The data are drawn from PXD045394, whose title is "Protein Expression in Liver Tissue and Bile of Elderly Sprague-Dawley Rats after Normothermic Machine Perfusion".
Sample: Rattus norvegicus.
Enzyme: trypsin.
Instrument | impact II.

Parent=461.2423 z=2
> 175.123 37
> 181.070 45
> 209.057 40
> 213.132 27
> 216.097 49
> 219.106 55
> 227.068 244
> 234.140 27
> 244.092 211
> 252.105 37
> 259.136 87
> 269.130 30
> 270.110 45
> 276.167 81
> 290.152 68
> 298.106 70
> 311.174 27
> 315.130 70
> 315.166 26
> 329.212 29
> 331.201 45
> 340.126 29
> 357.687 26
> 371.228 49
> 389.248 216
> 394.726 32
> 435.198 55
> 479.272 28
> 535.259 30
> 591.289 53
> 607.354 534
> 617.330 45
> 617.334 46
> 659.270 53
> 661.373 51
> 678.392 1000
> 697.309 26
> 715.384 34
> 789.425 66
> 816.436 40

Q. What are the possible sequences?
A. DQAFALTR
Estimated confidence: fairly confident, 95%
Next best: nothing close

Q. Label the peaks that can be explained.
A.
m/z 678.392: y_6
m/z 607.354: y_5
m/z 227.068: b_2-NH3
m/z 389.248: y_3
m/z 244.092: b_2
m/z 259.136: y_2-NH3
m/z 276.167: y_2
m/z 315.130: b_3
m/z 298.106: b_3-NH3
m/z 290.152: internal AFA
m/z 789.425: y_7-NH3
m/z 661.373: y_6-NH3
m/z 216.097: a_2
m/z 394.726: y_7-H2O++

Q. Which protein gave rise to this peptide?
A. Cysteine sulfinic acid decarboxylase (Csad, Q64611), residues 382 to 389.

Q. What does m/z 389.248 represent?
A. The ion y_3 gives the peak at m/z 389.248; it corresponds to the last 3 residues (LTR), charge 1+.

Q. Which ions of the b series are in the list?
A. b2 and b3.